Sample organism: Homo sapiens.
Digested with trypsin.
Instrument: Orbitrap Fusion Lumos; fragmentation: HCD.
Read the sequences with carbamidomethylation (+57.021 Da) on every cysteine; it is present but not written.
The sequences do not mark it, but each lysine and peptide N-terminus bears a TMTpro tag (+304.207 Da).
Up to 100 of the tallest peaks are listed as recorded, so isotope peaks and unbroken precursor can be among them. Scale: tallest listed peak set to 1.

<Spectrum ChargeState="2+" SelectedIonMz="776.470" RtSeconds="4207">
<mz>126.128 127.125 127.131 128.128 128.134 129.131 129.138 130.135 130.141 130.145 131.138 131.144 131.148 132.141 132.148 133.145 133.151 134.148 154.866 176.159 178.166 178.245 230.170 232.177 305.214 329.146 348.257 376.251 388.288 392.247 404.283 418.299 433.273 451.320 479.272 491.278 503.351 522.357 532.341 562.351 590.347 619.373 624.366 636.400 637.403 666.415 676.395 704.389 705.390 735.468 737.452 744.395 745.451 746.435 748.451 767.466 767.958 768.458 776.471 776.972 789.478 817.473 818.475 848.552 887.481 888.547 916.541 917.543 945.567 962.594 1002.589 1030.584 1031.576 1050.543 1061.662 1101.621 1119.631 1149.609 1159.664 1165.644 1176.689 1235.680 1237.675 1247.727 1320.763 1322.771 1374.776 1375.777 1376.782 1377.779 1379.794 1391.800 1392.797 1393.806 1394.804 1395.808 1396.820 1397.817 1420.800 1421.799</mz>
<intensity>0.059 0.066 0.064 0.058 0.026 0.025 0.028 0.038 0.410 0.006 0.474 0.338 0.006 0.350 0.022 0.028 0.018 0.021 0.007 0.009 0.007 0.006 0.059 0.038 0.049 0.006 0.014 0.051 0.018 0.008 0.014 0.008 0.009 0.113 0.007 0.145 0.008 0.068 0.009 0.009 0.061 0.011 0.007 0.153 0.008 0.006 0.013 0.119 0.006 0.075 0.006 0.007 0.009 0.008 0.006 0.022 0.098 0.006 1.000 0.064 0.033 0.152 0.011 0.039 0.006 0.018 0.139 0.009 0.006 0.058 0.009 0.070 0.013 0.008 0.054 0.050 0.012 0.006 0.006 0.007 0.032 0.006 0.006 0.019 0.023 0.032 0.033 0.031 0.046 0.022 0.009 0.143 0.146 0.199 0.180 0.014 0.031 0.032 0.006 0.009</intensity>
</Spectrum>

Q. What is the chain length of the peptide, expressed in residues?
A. 9 residues long.

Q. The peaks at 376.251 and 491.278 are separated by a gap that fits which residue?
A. Gap: 115.027 | Match: aspartate (D) | Residue mass: 115.027

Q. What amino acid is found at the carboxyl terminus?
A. K, that is, lysine.

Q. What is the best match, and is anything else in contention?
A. ADVNLVNAK
Certainty: 99%
Also possible: none in contention

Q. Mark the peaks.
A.
  126.128 tag reporter
  127.125 tag reporter
  127.131 tag reporter
  128.128 tag reporter
  128.134 tag reporter
  129.131 tag reporter
  129.138 tag reporter
  130.135 tag reporter
  130.141 tag reporter
  130.145 tag reporter
  131.138 tag reporter
  131.144 tag reporter
  131.148 tag reporter
  132.141 tag reporter
  132.148 tag reporter
  133.145 tag reporter
  133.151 tag reporter
  134.148 tag reporter
  305.214 cleaved tag
  329.146 int(DVN)
  348.257 a1
  376.251 b1
  451.320 y1
  491.278 b2
  522.357 y2
  562.351 a3
  590.347 b3
  619.373 y3-NH3
  636.400 y3
  637.403 y3 isotope
  676.395 a4
  704.389 b4
  705.390 b4 isotope
  735.468 y4
  767.466 precursor-H2O^2+
  767.958 precursor-NH3^2+
  768.458 precursor-NH3^2+ isotope
  776.471 precursor^2+
  776.972 precursor^2+ isotope
  789.478 a5
  817.473 b5
  818.475 b5 isotope
  848.552 y5
  888.547 a6
  916.541 b6
  917.543 b6 isotope
  945.567 y6-NH3
  962.594 y6
  1002.589 a7
  1030.584 b7
  1061.662 y7
  1101.621 b8
  1159.664 y8-NH3
  1176.689 y8